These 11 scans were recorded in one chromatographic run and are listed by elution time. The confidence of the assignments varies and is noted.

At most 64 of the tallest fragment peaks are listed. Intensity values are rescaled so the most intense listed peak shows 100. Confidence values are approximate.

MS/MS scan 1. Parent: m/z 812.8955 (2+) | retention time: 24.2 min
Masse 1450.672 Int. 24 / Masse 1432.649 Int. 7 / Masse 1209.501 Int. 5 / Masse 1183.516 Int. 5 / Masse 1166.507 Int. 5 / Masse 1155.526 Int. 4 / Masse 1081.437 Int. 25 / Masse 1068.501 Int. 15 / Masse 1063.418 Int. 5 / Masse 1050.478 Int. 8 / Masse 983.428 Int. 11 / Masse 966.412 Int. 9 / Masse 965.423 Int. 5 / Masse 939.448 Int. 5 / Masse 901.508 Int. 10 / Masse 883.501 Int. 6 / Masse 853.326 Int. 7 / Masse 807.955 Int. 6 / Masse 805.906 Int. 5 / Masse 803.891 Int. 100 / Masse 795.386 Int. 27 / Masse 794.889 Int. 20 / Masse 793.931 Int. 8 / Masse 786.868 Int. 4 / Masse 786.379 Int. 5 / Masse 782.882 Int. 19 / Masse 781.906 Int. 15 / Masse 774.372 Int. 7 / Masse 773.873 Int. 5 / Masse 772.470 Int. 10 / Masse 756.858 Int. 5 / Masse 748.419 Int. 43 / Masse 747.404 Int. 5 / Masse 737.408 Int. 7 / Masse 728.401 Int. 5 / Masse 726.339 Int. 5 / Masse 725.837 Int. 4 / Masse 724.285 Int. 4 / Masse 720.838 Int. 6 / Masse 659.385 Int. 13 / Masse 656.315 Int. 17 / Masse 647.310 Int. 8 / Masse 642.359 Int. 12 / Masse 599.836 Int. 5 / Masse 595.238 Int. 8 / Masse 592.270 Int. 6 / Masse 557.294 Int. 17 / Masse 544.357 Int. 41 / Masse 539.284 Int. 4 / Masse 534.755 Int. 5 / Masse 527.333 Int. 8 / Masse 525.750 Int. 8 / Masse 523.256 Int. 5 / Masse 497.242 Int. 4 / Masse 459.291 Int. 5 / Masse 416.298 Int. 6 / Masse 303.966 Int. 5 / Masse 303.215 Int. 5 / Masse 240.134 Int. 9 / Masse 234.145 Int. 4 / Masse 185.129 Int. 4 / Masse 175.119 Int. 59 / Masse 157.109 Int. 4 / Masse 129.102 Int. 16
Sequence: IAEKDEEIDQLKR and a calcium ion in place of two protons (+37.947 Da), position not fixed by the fragments - highly likely
Assignments:
157.11,y1-H2O
175.12,y1
185.13,b2
303.22,y2
416.30,y3
525.75,y8-H2O++
527.33,y4-NH3
534.76,y8++
539.28,b5-H2O
544.36,y4
557.29,b5
592.27,y9++
642.36,y5-NH3
647.31,y10-H2O++
656.32,y10++
659.39,y5
720.84,y11++
724.29,b6
725.84,b12++
726.34,b12++ isotope
772.47,y6
803.89,p-H2O++
853.33,b7
883.50,y7-H2O
901.51,y7
966.41,b8
1050.48,y8-H2O
1063.42,b9-H2O
1068.50,y8
1081.44,b9
1166.51,y9-NH3
1183.52,y9
1209.50,b10
1432.65,b12-H2O
1450.67,b12

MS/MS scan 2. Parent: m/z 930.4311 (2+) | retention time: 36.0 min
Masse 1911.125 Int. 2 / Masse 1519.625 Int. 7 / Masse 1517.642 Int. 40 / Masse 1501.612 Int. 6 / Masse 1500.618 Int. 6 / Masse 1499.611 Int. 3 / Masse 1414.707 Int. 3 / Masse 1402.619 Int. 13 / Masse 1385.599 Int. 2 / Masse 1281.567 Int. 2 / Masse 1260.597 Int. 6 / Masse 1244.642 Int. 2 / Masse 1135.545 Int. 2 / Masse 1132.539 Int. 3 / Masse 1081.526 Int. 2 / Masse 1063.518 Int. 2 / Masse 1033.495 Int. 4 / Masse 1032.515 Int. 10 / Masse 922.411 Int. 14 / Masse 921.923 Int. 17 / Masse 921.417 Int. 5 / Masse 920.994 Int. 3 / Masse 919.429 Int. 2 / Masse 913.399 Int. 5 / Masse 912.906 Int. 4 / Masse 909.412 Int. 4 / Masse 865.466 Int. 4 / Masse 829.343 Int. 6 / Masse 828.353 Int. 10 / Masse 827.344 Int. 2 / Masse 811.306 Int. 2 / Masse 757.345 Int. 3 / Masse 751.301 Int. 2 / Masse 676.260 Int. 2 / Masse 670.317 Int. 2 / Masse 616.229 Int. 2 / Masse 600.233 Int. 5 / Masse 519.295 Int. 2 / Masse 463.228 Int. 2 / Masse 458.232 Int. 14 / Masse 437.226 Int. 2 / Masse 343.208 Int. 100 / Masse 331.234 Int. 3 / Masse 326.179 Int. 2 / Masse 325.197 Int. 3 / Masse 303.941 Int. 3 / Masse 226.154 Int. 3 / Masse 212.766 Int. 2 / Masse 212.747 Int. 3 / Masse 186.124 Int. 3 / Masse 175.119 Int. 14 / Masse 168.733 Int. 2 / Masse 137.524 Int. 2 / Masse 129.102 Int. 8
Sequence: NGKYDLDFKSPDDPAR with a sodium ion in place of a proton (+21.982 Da); the site is not settled - highly likely
Taxon: Mus musculus
Assignments:
175.12,y1
186.12,GK internal
325.20,y3-H2O
326.18,y3-NH3
343.21,y3
458.23,y4
463.23,b4
600.23,b5
670.32,y6
757.35,y7
828.35,b7
921.42,p-H2O++
921.92,p-NH3++
1032.52,y9
1260.60,y11
1385.60,b12-NH3
1402.62,b12
1500.62,b13-NH3
1501.61,b13-NH3 isotope
1517.64,b13

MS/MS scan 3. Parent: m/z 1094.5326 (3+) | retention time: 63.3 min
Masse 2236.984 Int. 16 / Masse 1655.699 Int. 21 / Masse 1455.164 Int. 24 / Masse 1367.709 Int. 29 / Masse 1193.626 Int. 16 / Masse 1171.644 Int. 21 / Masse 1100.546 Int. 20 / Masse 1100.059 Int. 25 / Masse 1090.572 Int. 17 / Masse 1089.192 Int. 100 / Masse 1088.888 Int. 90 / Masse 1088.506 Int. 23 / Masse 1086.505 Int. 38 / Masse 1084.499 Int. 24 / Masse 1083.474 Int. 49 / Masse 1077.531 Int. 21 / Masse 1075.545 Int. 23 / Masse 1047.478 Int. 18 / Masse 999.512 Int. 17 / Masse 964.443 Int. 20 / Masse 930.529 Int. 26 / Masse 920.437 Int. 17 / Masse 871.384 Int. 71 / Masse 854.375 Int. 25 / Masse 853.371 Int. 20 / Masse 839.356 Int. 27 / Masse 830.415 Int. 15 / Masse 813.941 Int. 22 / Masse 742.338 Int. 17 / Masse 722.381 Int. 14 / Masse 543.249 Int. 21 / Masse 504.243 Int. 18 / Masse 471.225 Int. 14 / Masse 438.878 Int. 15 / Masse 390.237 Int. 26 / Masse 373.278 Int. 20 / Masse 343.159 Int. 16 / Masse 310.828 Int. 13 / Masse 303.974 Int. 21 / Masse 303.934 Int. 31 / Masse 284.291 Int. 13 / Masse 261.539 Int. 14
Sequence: QREEQAEPDGTEVADKAAYLQGLNSADLLK with a sodium ion in place of a proton (+21.982 Da); the site is not settled - about even
Assignments:
373.28,y3
543.25,b4
742.34,b6
813.94,y15++
853.37,b7-H2O
871.38,b7
1083.47,b9
1100.06,y21++
1455.16,b27++
1655.70,b15

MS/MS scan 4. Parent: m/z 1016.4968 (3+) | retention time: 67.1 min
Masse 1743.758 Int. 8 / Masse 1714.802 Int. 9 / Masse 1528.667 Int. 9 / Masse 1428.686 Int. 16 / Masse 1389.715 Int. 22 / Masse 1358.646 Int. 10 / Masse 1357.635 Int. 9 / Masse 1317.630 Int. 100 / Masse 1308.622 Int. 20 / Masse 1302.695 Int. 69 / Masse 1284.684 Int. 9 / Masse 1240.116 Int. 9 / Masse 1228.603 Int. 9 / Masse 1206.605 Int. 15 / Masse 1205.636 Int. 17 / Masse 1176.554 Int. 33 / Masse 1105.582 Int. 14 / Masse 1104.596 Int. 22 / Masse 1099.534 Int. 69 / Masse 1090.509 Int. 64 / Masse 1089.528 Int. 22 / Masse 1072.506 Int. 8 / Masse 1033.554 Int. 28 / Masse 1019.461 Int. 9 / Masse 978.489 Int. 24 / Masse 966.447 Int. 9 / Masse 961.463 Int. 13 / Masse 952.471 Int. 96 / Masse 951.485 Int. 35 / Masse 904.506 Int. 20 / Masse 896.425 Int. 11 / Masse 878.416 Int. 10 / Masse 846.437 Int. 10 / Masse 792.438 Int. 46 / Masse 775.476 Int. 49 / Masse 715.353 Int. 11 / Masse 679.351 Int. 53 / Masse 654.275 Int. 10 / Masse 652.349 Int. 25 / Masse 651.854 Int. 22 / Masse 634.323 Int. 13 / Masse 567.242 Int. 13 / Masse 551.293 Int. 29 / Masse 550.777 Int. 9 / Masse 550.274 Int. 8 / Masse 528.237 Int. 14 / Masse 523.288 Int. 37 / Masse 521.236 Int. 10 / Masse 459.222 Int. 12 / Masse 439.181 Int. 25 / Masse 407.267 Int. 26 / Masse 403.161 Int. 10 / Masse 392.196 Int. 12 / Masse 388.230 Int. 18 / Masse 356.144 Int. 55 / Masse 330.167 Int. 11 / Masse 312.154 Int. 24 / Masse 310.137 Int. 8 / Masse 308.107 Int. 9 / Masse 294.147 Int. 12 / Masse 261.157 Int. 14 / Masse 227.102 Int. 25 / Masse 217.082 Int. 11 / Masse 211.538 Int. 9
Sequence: EPQ(deam)LAFHQRISFC(cam)LDIHNMSVKAM(ox)R picked at isotope +2 - about even; else EPQLAFHQRISFC(cam)LDIHNMSVKAM(ox)R picked at isotope +3 - less likely
Either deamidation, or the instrument picked a heavier isotope.
Assignments, taking the likeliest candidate:
227.10,b2
356.14,b3
1072.51,y9-NH3
1089.53,y9
1317.63,y11

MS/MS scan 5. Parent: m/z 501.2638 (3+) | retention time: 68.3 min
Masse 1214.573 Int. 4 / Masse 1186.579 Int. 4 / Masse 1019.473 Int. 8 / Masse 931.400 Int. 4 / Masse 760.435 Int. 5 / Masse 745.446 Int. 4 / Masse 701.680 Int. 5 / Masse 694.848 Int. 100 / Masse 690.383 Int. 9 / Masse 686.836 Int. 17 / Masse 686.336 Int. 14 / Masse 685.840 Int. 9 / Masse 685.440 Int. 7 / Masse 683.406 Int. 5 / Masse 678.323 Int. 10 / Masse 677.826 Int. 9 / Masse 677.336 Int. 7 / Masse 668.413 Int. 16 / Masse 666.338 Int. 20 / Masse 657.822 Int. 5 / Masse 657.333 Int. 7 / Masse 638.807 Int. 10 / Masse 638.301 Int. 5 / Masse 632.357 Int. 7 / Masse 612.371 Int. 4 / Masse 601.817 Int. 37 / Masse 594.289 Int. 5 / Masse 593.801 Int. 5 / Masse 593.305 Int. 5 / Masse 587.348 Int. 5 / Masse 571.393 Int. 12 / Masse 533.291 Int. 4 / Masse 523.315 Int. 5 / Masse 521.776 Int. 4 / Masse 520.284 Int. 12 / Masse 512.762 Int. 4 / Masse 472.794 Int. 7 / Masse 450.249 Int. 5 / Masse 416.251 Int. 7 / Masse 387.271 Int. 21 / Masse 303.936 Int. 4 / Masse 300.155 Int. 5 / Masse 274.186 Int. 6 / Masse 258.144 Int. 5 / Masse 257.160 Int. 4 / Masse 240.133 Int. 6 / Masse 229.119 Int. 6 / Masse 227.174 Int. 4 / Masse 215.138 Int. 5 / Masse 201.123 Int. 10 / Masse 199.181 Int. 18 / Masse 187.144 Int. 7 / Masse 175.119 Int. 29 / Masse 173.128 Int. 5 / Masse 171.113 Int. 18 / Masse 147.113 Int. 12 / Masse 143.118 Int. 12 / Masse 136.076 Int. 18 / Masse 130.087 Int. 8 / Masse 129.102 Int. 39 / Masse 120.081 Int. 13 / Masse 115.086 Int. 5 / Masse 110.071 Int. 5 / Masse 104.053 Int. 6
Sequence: unassigned

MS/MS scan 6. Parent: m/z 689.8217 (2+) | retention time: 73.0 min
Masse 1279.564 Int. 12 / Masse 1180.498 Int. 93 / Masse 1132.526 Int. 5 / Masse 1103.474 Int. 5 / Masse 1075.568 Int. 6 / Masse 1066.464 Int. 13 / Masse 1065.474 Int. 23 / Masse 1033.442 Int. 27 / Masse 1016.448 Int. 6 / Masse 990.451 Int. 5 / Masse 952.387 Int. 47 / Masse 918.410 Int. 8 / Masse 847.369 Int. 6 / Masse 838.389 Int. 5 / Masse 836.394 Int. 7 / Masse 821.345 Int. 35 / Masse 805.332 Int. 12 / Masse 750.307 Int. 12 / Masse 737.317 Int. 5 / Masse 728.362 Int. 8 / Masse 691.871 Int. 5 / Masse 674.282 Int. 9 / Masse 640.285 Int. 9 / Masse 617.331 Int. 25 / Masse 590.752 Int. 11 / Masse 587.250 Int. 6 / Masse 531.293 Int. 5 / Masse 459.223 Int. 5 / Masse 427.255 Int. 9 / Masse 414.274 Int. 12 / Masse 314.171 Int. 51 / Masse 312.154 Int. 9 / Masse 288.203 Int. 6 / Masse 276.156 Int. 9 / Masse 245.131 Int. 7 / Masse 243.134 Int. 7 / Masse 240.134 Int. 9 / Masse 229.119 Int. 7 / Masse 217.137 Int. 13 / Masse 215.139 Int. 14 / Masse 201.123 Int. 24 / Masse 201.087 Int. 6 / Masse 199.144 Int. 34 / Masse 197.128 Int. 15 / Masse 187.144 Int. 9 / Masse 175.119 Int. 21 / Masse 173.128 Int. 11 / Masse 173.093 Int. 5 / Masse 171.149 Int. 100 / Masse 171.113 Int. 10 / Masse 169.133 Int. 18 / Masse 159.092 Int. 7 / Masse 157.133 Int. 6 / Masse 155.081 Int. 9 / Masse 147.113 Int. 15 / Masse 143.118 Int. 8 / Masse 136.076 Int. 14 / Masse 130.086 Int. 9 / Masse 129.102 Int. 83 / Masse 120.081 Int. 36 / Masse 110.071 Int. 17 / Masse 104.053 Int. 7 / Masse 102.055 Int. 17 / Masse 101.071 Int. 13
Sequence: unidentified

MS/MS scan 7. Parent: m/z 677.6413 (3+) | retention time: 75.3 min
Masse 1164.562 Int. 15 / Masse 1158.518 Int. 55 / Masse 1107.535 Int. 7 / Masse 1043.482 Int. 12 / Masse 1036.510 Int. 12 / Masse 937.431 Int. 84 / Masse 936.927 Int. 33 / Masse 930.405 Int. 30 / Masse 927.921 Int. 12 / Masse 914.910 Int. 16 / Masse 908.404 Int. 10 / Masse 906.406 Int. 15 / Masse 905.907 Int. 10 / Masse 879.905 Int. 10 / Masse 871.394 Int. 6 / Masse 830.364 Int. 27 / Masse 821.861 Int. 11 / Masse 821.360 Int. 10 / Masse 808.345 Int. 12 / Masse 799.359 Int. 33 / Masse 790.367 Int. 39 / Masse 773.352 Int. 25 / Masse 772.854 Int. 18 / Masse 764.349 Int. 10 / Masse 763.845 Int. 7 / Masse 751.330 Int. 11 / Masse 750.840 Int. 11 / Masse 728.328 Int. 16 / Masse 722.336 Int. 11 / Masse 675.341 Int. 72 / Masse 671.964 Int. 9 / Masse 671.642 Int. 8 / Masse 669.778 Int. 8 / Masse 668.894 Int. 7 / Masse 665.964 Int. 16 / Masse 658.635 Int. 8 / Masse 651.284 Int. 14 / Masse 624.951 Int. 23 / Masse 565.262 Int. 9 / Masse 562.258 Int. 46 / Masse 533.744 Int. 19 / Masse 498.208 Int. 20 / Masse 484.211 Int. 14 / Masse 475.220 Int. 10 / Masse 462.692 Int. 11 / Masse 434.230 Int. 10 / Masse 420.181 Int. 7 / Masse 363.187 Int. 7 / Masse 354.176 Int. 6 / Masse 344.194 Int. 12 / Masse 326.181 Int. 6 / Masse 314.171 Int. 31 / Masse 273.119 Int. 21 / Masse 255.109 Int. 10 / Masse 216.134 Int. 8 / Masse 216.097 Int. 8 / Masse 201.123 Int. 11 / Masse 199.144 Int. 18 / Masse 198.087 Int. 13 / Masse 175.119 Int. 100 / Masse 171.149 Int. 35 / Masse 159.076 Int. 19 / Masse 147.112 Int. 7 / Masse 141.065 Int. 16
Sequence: not identified

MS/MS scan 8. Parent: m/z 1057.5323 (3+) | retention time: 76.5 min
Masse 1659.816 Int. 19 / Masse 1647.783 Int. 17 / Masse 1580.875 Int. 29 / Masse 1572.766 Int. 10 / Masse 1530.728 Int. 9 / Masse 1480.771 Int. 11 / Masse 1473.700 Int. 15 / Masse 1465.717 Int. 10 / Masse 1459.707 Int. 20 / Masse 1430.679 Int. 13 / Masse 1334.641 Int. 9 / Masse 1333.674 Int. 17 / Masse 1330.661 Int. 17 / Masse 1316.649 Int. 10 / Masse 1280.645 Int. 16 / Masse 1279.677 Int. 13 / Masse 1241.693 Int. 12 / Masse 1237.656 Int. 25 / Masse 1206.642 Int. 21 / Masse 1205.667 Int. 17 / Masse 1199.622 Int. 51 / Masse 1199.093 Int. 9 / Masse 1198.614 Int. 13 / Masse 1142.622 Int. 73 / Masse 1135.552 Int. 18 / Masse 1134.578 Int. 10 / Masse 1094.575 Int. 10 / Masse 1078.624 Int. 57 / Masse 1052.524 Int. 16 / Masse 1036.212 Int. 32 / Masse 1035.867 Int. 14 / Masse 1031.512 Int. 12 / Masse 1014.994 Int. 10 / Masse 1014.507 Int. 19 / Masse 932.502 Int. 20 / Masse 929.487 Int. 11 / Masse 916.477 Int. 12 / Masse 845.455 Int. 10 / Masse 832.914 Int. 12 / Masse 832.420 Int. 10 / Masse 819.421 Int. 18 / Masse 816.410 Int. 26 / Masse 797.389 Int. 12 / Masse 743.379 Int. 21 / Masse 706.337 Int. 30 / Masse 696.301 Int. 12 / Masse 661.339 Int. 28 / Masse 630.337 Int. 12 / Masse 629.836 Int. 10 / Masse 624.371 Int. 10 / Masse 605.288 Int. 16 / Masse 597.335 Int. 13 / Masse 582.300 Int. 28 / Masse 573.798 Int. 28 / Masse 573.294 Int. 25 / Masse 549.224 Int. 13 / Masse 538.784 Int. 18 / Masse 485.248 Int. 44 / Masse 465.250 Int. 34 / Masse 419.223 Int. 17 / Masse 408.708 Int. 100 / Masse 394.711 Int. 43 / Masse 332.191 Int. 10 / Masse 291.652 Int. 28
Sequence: TNFDAFPDKVAIQLN(deam)DTHPSLAIPELM(ox)R - less likely; else TNFDAFPDKVAIQLNDTHPSLAIPELM(ox)R picked at isotope +1 - less likely; else TNFDAFPDKVAIQ(deam)LNDTHPSLAIPELM(ox)R - less likely
Assignments, taking the likeliest candidate:
549.22,b5
597.34,y5-CH4SO
661.34,y5
696.30,b6
797.39,y14-NH3++
845.46,y7
1014.99,b18++
1078.62,y10-CH4SO
1135.55,b10
1142.62,y10
1199.09,b22++
1279.68,y11
1430.68,b13-NH3

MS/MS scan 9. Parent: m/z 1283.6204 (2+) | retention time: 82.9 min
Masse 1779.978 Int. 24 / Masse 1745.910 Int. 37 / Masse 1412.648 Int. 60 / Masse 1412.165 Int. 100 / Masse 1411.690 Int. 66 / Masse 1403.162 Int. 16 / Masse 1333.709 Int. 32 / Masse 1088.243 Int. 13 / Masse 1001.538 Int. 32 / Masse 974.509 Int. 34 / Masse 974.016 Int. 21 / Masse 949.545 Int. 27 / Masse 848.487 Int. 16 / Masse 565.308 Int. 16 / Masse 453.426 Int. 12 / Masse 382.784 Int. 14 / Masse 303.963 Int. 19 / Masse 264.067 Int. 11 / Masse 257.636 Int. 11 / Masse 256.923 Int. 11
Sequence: VHVTQEDFEM(ox)AVAKVMQKDSEK picked at isotope +1 - about even; else VHVTQEDFEMAVAKVM(ox)QKDSEK picked at isotope +1 - less likely
Localization is not certain.
Assignments, taking the likeliest candidate:
565.31,b5
1333.71,y12

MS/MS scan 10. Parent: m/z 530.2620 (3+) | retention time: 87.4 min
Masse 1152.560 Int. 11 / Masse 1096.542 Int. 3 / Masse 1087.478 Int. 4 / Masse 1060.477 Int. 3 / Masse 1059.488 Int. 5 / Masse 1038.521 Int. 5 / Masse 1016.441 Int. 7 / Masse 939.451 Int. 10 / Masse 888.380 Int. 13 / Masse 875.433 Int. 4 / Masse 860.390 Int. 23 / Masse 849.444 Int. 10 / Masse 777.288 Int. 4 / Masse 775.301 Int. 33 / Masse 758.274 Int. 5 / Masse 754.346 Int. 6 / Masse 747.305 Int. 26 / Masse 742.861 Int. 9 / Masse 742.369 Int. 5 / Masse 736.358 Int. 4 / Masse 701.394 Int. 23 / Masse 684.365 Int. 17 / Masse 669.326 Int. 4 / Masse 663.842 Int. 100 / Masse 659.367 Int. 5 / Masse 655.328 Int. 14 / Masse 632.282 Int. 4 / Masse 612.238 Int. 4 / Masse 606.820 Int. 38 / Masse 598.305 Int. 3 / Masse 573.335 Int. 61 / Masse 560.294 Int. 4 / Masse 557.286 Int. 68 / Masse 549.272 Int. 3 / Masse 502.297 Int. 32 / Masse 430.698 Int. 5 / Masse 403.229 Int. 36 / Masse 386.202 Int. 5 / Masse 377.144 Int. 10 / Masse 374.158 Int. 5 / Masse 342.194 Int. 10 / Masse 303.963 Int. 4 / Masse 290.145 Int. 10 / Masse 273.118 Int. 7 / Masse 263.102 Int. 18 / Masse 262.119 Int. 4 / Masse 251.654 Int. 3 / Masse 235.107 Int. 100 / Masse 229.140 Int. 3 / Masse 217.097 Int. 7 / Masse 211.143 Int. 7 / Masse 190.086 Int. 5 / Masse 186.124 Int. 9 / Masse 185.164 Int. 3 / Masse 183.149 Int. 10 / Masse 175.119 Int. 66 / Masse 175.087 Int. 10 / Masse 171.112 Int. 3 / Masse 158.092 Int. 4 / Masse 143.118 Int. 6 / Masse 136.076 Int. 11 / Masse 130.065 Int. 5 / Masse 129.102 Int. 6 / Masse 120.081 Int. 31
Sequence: no peptide assigned

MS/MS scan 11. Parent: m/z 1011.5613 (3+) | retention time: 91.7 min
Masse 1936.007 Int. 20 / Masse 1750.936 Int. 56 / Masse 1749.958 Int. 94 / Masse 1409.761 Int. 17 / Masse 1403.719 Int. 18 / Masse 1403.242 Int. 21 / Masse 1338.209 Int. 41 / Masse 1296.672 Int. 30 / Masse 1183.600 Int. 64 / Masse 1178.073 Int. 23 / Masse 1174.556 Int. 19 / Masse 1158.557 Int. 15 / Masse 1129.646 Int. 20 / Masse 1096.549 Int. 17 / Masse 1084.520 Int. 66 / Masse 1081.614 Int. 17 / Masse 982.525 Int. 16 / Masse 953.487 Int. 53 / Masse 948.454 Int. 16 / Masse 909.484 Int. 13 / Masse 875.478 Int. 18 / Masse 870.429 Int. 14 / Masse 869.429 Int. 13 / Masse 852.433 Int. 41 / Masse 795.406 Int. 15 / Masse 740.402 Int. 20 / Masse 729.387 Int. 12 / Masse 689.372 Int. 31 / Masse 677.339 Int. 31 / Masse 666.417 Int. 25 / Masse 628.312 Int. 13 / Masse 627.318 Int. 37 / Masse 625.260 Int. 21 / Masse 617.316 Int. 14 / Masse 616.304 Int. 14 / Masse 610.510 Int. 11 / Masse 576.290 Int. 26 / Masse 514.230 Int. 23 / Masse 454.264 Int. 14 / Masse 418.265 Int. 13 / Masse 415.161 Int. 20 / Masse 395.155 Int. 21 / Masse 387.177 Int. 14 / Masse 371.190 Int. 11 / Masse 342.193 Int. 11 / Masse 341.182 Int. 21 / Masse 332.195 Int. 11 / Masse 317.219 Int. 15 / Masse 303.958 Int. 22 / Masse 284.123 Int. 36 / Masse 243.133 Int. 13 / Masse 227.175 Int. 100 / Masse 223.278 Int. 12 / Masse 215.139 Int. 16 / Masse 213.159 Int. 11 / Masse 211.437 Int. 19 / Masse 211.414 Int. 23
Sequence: LLEPADMVLLSVPDKLIVMTYLC(cam)QIR picked at isotope +2 - almost certain
Elemental formula: C137H232N32O38S3 | Theoretical neutral mass: 3029.6367 Da | Taxon: Mus musculus
Assignments:
213.16,VL internal
215.14,LE-CO internal
227.18,b2
243.13,LE internal
284.12,PAD internal
341.18,PDK internal
415.16,PADM internal
454.26,PDKL internal
514.23,PADMV internal
576.29,y4
627.32,PADMVL internal
666.42,PDKLIV internal
689.37,y5
852.43,y6
869.43,b8
870.43,b8 isotope
875.48,y14++
953.49,y7
982.53,b9
1081.61,y18++
1084.52,y8
1183.60,y9
1296.67,y10
1338.21,y23++
1409.76,y11
1749.96,y14
1936.01,y16

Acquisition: Species: Mus musculus. The study examines brain proteome changes in a creatine transporter (Slc6a8) knockout mouse model of creatine transporter deficiency and the effect of intranasal dodecyl creatine ester treatment. Label-free proteomics was done on cortex, hippocampus, cerebellum, brain stem and muscle from wild-type, vehicle-treated knockout and treated knockout mice (8 per group). This run set holds vehicle-treated knockout and wild-type mice. The proteins underwent trypsin digestion. The measurements used Q Exactive HF as the mass spectrometer and HCD for fragmentation.